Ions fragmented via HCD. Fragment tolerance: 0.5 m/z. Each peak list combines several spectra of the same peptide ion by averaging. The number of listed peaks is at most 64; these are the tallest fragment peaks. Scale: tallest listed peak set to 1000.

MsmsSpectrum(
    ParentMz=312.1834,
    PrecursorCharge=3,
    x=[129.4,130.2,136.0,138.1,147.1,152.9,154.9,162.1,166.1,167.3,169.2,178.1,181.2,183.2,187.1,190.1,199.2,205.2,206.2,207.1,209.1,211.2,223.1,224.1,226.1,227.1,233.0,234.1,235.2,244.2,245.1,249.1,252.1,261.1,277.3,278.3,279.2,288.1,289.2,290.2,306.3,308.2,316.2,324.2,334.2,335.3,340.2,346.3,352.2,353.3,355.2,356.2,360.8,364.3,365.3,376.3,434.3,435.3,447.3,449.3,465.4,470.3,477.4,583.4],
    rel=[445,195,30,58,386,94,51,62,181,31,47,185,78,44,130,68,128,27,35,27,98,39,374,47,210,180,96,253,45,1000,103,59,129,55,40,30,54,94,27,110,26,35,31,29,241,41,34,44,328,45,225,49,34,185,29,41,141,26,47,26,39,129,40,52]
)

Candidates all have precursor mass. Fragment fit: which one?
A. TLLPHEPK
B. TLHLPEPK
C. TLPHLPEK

Option B. Tally of matched b and y ions: 5 for A, 11 for B and 4 for C.

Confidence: 0.99
Peak labels:
| m/z | ion |
|---|---|
| 147.1 | y1 |
| 187.1 | a2 or y3++ |
| 226.1 | y2-H2O |
| 233.0 | b4++ |
| 244.2 | y2 |
| 324.2 | a3 |
| 334.2 | b3-H2O |
| 352.2 | b3 |
| 353.3 | b3 isotope |
| 355.2 | y3-H2O |
| 465.4 | b4 |
| 470.3 | y4 |
| 583.4 | y5 |